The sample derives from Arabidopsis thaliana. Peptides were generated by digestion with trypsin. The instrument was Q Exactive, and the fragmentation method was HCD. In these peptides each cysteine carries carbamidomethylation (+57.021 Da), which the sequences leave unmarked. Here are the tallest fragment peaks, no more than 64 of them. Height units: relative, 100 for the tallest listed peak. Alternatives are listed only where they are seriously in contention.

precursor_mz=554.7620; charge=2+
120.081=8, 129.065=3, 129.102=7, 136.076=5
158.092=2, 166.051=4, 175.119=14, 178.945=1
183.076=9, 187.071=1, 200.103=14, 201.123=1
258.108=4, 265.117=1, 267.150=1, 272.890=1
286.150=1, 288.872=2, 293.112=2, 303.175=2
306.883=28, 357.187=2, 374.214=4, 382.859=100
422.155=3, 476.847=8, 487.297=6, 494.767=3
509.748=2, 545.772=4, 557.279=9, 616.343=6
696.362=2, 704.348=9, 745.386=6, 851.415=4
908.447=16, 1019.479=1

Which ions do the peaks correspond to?
175.119 y1 +R | 557.279 y5 | 704.348 y6 +F | 851.415 y7 +F | 129.065 b2 +AG | 258.108 b3 +E | 158.092 y1-17 | 120.081 Imm-F

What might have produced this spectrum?
AGEFFSSAHR (99%)